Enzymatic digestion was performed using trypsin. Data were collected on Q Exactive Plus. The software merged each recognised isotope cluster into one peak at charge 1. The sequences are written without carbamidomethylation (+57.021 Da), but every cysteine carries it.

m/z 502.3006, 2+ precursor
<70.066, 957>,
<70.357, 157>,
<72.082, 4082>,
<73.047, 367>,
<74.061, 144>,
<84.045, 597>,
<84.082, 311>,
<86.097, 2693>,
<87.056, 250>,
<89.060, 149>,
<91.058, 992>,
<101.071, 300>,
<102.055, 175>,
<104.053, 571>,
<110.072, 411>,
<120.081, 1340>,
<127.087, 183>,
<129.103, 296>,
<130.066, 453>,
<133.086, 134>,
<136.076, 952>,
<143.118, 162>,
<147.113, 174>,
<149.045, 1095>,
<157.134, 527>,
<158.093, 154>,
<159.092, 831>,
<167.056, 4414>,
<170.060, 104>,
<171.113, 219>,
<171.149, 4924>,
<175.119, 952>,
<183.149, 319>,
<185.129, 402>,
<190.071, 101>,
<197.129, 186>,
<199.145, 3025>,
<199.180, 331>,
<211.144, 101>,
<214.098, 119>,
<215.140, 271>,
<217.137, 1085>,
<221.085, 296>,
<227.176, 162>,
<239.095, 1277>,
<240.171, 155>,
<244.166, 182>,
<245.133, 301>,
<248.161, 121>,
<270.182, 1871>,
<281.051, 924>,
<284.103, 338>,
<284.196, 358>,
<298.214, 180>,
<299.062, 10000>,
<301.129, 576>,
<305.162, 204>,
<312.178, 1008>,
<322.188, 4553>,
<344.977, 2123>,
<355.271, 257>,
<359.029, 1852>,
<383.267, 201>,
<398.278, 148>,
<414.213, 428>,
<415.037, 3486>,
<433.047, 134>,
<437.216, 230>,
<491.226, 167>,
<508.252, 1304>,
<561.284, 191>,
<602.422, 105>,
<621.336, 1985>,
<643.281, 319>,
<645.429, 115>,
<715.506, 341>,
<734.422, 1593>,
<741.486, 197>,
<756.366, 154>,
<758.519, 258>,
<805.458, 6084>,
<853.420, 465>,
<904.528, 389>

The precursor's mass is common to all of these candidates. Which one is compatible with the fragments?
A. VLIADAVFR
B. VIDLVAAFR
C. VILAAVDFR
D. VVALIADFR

The answer is D, VVALIADFR. Ion matches (b and y): 3 for A, 3 for B, 4 for C and 11 for D.

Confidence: firm
Annotated peaks:
immonium V 72.082
immonium L/I 86.097
immonium F 120.081
int VA-CO 143.118
int AL-CO 157.134
y1-NH3 158.093
int VA 171.113
a2 171.149
y1 175.119
int AL 185.129
b2 199.145
int LI-CO 199.180
int LI 227.176
b3 270.182
int VAL 284.196
int ALI 298.214
y2-NH3 305.162
y2 322.188
a4 355.271
b4 383.267
y3 437.216
y4-NH3 491.226
y4 508.252
y5 621.336
y6 734.422
y7 805.458
y8 904.528